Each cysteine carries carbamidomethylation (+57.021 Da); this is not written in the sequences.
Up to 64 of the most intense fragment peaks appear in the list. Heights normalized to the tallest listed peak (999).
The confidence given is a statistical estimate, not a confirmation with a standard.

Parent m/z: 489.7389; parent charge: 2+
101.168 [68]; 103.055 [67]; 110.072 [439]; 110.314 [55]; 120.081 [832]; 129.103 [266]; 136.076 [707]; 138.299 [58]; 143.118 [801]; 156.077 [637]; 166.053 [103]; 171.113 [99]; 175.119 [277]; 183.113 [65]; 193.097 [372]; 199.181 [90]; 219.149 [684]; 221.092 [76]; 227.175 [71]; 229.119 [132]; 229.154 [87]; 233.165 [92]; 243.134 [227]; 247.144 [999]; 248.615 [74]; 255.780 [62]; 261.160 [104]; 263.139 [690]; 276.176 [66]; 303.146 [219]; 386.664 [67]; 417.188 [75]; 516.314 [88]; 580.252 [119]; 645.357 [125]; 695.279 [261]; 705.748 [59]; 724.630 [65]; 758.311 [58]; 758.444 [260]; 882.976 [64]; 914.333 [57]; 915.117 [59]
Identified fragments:
| m/z | ion |
|---|---|
| 110.07 | immonium H |
| 120.08 | immonium F |
| 136.08 | immonium Y |
| 143.12 | a(2) |
| 156.08 | y(1) |
| 171.11 | b(2) |
| 199.18 | int. LI-28 |
| 227.18 | int. LI |
| 229.12 | int. ID |
| 303.15 | y(2) |
| 417.19 | y(3) |
| 580.25 | y(4) |
| 695.28 | y(5) |
Shortlist:
1. GLIDYNFH [confident]
Theoretical neutral mass: 977.4607 Da | Precursor error: +2.6 ppm | Explained intensity: 45% | Cleavages seen: 6 of 7 | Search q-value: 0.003 | Observed mass: 977.463 Da

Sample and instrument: The sample was prepared from Homo sapiens. The sample: material: brain microvessels; extract: tryptic peptides (FASP). The enzyme used for digestion was trypsin. MS/MS on Q Exactive HF, fragmentation by HCD.